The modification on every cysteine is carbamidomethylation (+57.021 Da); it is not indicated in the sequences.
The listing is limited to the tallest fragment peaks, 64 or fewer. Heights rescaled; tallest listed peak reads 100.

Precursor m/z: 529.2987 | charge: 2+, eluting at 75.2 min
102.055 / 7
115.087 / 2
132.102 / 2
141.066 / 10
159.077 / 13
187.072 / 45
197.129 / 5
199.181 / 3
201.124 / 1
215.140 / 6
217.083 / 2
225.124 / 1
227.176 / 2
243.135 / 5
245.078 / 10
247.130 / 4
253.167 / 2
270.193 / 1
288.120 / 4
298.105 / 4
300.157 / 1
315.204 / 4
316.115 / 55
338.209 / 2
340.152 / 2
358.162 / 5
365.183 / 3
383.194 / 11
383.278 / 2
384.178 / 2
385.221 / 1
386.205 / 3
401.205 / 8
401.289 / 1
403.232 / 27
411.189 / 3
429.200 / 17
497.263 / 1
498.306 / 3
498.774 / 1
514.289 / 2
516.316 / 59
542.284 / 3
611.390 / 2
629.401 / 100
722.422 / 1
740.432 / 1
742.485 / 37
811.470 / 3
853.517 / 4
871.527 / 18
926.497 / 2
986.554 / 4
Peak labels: E immonium at 102.055, y1+ at 132.102, a2+ at 159.077, b2+ at 187.072, int II-CO at 199.181, int EI-CO at 215.140, int DE-CO at 217.083, int EI-H2O at 225.124, int II at 227.176, int EI at 243.135, int DE at 245.078, y2+ at 247.130, int IR at 270.193, a3+ at 288.120, b3-H2O+ at 298.105, y5++ at 315.204, b3+ at 316.115, int DEI-H2O at 340.152, int DEI at 358.162, int IIR at 383.278, y3-H2O+ at 385.221, y3-NH3+ at 386.205, a4+ at 401.205, y3+ at 403.232, b4-H2O+ at 411.189, b4+ at 429.200, y4-H2O+ at 498.306, a5+ at 514.289, y4+ at 516.316, b5+ at 542.284, y5-H2O+ at 611.390, y5+ at 629.401, y6+ at 742.485, b7+ at 811.470, y7-H2O+ at 853.517, y7+ at 871.527, b8+ at 926.497, y8+ at 986.554
Top candidate: ADEIIIRDL
Reliability: confident, 99%
Modifications: none
Molecular formula: C46H80N12O16
Theoretical neutral mass: 1056.5815 Da
Matched intensity: 91%
Cleavages seen: 8 of 8
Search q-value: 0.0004
Source protein: Uromodulin (UMOD, P07911)
Protein positions: 409-417
Precursor neutral mass: 1056.583 Da
Residues the ladder does not order: none

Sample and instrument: This one is from Homo sapiens. Proteolytic enzyme: chymotrypsin. Fragment ions were generated by HCD.